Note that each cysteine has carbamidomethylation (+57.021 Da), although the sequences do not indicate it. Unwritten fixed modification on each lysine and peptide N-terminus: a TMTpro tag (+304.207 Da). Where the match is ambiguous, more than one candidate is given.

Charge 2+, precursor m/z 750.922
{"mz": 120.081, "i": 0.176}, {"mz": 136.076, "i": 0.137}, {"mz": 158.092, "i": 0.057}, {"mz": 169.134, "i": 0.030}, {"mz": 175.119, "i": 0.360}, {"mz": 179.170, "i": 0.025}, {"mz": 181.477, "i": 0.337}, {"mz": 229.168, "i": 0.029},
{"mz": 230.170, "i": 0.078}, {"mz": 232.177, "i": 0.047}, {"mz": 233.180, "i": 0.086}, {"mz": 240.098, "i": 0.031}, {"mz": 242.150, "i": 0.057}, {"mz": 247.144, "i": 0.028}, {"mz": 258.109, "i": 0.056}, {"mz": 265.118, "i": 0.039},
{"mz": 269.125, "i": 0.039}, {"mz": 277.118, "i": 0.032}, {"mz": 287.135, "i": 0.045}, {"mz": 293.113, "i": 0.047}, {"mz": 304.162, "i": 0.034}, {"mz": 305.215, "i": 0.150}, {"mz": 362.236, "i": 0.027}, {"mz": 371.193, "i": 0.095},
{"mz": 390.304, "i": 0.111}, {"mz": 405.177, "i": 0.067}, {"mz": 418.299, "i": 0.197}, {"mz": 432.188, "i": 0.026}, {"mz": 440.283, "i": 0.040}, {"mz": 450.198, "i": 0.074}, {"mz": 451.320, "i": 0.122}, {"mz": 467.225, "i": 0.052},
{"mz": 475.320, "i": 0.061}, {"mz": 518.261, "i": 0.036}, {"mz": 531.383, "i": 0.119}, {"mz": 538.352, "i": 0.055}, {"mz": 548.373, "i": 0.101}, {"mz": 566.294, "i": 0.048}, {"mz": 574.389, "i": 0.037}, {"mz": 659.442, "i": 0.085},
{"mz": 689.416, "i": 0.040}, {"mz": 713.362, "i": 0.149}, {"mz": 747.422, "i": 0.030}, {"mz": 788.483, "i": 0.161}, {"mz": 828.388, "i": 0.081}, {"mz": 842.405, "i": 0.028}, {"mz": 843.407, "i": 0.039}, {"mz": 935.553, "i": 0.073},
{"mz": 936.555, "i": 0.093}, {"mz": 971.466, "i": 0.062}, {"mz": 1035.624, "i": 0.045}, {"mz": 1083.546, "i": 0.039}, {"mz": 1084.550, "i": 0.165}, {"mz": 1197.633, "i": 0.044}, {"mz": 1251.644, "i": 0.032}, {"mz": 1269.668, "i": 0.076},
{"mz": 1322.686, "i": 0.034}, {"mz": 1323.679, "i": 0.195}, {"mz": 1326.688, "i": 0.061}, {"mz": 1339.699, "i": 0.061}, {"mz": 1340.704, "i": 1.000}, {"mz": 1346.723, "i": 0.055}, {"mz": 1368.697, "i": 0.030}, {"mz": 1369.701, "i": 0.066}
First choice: LLQEFVYER (firm, 99%)
Formula: C64[13C]7H110N14[15N]2O19
Calculated mass: 1499.8309 Da
Intensity explained: 39%
Cleavages seen: 8 of 8
Protein: Metabotropic glutamate receptor 1 (Grm1, P97772)
Location: 1113-1121
Taxon: Mus musculus
Identified fragments:
{"mz": 120.081, "i": 0.176} <imm. F>, {"mz": 136.076, "i": 0.137} <imm. Y>, {"mz": 158.092, "i": 0.057} <y1-17>, {"mz": 169.134, "i": 0.030} <?>, {"mz": 175.119, "i": 0.360} <y1>, {"mz": 179.170, "i": 0.025} <?>, {"mz": 181.477, "i": 0.337} <?>, {"mz": 229.168, "i": 0.029} <?>,
{"mz": 230.170, "i": 0.078} <?>, {"mz": 232.177, "i": 0.047} <?>, {"mz": 233.180, "i": 0.086} <?>, {"mz": 240.098, "i": 0.031} <?>, {"mz": 242.150, "i": 0.057} <?>, {"mz": 247.144, "i": 0.028} <?>, {"mz": 258.109, "i": 0.056} <?>, {"mz": 265.118, "i": 0.039} <?>,
{"mz": 269.125, "i": 0.039} <?>, {"mz": 277.118, "i": 0.032} <?>, {"mz": 287.135, "i": 0.045} <y2-17>, {"mz": 293.113, "i": 0.047} <?>, {"mz": 304.162, "i": 0.034} <y2>, {"mz": 305.215, "i": 0.150} <cleaved tag>, {"mz": 362.236, "i": 0.027} <?>, {"mz": 371.193, "i": 0.095} <int LQE>,
{"mz": 390.304, "i": 0.111} <a1>, {"mz": 405.177, "i": 0.067} <int QEF>, {"mz": 418.299, "i": 0.197} <b1>, {"mz": 432.188, "i": 0.026} <?>, {"mz": 440.283, "i": 0.040} <?>, {"mz": 450.198, "i": 0.074} <y3-17>, {"mz": 451.320, "i": 0.122} <?>, {"mz": 467.225, "i": 0.052} <y3>,
{"mz": 475.320, "i": 0.061} <?>, {"mz": 518.261, "i": 0.036} <int LQEF>, {"mz": 531.383, "i": 0.119} <b2>, {"mz": 538.352, "i": 0.055} <?>, {"mz": 548.373, "i": 0.101} <?>, {"mz": 566.294, "i": 0.048} <y4>, {"mz": 574.389, "i": 0.037} <?>, {"mz": 659.442, "i": 0.085} <b3>,
{"mz": 689.416, "i": 0.040} <?>, {"mz": 713.362, "i": 0.149} <y5>, {"mz": 747.422, "i": 0.030} <?>, {"mz": 788.483, "i": 0.161} <b4>, {"mz": 828.388, "i": 0.081} <?>, {"mz": 842.405, "i": 0.028} <y6>, {"mz": 843.407, "i": 0.039} <?>, {"mz": 935.553, "i": 0.073} <b5>,
{"mz": 936.555, "i": 0.093} <?>, {"mz": 971.466, "i": 0.062} <?>, {"mz": 1035.624, "i": 0.045} <?>, {"mz": 1083.546, "i": 0.039} <y8>, {"mz": 1084.550, "i": 0.165} <?>, {"mz": 1197.633, "i": 0.044} <?>, {"mz": 1251.644, "i": 0.032} <?>, {"mz": 1269.668, "i": 0.076} <?>,
{"mz": 1322.686, "i": 0.034} <?>, {"mz": 1323.679, "i": 0.195} <?>, {"mz": 1326.688, "i": 0.061} <?>, {"mz": 1339.699, "i": 0.061} <?>, {"mz": 1340.704, "i": 1.000} <?>, {"mz": 1346.723, "i": 0.055} <?>, {"mz": 1368.697, "i": 0.030} <?>, {"mz": 1369.701, "i": 0.066} <?>

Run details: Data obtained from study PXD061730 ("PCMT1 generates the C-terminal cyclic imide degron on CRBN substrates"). Organisms in this study: Homo sapiens and Mus musculus. Conditions of this sample: run type: fraction series; material: hippocampus; tmt channels: wild type and Crbn knockout mice (4 each); fraction: 14. Proteins were cut into peptides with trypsin. Which instrument and fragmentation? Orbitrap Eclipse and HCD.